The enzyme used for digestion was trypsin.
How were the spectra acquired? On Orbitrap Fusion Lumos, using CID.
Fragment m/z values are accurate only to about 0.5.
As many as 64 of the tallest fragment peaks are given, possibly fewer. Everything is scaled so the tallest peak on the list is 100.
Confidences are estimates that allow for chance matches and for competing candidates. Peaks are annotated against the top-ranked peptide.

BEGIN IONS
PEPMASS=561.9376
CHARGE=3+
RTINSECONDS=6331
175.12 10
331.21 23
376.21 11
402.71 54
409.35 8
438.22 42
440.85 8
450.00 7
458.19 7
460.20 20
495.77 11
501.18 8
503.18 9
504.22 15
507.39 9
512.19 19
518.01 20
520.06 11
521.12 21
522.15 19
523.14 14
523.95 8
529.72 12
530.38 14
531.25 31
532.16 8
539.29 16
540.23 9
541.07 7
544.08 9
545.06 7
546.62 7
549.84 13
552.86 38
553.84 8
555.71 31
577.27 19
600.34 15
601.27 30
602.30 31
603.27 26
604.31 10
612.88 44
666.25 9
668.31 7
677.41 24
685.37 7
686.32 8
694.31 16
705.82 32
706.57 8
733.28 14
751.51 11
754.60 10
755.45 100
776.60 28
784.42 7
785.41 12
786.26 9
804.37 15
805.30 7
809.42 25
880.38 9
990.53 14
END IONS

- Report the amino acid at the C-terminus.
  R = arginine.

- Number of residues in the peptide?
  14 residues.

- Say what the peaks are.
  175.12,y1
460.20,y4
531.25,y5
694.31,y6
809.42,y7
880.38,y8
440.85,y8(2+)
512.19,y10(2+)
733.28,b5
804.37,b6
402.71,b6(2+)
438.22,b7(2+)
990.53,b8
495.77,b8(2+)
577.27,b9(2+)
612.88,b10(2+)
705.82,b12(2+)
755.45,b13(2+)
331.21,y3 or b1
677.41,y13(2+) or b11(2+)
532.16,y5 isotope
805.30,b6 isotope

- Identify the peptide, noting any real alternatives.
  [TMT6plex]-TSEDAAADYAEGVR
Chance of being right: 99%

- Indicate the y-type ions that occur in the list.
  y1, y4, y5, y6, y7, y8 and y10.

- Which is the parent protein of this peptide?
  Dihydroorotate dehydrogenase (quinone), mitochondrial (Dhodh, Q63707), residues 186 to 199 (not unique: other genes encoding it, 1).

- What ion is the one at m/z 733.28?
  What appears at m/z 733.28 is b5, namely the first 5 residues (TSEDA), charge 1+.

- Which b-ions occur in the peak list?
  b5, b6, b7, b8, b9, b10, b12 and b13.